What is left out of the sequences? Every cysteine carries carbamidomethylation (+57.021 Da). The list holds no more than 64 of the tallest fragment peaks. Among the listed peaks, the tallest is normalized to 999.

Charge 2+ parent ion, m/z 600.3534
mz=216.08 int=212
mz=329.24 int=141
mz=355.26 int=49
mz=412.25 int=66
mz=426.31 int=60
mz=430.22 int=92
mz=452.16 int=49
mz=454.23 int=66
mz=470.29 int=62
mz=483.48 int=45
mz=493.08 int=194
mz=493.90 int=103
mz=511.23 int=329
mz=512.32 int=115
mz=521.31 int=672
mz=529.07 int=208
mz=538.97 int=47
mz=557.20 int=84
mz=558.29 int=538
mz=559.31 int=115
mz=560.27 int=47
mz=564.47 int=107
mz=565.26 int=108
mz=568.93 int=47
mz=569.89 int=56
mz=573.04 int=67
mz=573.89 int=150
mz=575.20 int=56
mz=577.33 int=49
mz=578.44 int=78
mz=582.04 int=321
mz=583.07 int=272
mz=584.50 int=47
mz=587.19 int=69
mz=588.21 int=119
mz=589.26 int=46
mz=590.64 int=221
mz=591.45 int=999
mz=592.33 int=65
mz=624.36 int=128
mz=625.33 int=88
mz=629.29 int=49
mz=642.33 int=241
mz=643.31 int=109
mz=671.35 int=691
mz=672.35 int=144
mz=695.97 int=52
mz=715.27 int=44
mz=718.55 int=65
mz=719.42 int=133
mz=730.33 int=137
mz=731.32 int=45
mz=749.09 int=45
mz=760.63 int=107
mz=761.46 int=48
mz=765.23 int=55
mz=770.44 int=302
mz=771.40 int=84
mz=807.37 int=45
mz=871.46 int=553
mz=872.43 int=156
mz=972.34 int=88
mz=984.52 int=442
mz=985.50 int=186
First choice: SQITVIPNTVK - 99%
Monoisotopic mass: 1198.6921 Da | Error: +0.1 ppm | Intensity explained: 55% | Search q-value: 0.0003 | Neutral mass: 1198.692 Da | Order taken from the database: S1-Q2, P7-K11
Explained peaks: b2 = 216.08, b3 or y3-H2O = 329.24, b4-H2O = 412.25, b4 = 430.22, b5-H2O = 511.23, b5-H2O iso1 = 512.32, y5 = 558.29, y5 iso1 = 559.31, p-H2O++ = 591.45, b6-H2O = 624.36, b6 = 642.33, b6 iso1 = 643.31, y6 = 671.35, y6 iso1 = 672.35, y7 = 770.44, y7 iso1 = 771.40, y8 = 871.46, y8 iso1 = 872.43, y9 = 984.52, y9 iso1 = 985.50

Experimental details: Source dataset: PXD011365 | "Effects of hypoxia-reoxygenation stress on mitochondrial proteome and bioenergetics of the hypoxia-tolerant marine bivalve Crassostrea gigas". The sample analysed here came from Magallana gigas. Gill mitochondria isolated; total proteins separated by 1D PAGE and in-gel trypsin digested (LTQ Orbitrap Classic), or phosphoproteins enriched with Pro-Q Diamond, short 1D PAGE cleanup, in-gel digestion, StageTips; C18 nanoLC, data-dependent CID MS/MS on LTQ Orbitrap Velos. The proteins underwent trypsin digestion. Fragment tolerance: 0.5 m/z.